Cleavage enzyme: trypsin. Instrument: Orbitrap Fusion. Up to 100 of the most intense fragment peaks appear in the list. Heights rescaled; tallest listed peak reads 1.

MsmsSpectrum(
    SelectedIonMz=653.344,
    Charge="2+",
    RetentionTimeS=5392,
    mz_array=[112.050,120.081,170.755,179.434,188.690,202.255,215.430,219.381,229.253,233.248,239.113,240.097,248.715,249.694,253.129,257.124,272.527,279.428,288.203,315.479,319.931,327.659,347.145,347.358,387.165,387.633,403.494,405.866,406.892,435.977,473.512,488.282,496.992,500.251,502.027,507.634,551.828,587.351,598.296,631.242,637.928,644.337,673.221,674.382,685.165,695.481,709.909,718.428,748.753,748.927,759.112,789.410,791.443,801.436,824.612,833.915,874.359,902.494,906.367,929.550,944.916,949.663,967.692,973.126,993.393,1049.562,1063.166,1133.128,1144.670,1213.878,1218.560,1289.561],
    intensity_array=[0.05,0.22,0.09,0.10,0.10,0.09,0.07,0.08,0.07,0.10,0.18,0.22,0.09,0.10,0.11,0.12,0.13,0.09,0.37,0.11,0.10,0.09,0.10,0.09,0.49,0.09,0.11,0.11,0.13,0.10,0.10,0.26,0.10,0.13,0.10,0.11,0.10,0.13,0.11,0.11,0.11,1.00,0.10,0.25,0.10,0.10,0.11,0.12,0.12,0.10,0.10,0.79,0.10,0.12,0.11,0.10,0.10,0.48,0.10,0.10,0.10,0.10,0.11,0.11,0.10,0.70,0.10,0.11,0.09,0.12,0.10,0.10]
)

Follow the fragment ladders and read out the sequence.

Precursor m/z 653.344 at 2+ works out to 1304.673 Da neutral mass.

y ladder, starting at 19.018 for water plus a proton, read from the C-terminus:
y2 288.203: +269.185 = a gap, perhaps L/I + R
y4 488.282: +200.079 = a gap, perhaps A + E, or C + P
y5 587.351: +99.069 = V
y6 674.382: +87.031 = S
y7 789.410: +115.028 = D
y8 902.494: +113.084 = L/I
y9 1049.562: +147.068 = F
Last y -> MH+ (whole peptide): 256.12 = tentatively Q + Q

So far the sequence reads {256.12}FLDSV{200.079}{269.185}, with masses in place of the unread parts. I and L are not distinguished.

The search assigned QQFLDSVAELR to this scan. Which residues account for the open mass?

256.12 Da is QQ, whose residues add up to 256.117.
200.079 Da is AE, whose residues add up to 200.080.
269.185 Da is LR, whose residues add up to 269.185.
The whole peptide comes to 1304.672 Da, against 1304.673 measured.

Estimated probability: 99%
Matched peaks: 288.203 is y2; 488.282 is y4; 587.351 is y5; 674.382 is y6; 789.410 is y7; 902.494 is y8; 1049.562 is y9; 257.124 is b2; 239.113 is b2-H2O; 240.097 is b2-NH3; 387.165 is b3-NH3; 500.251 is b4-NH3; 644.337 is prec-H2O 2+; 120.081 is Imm-F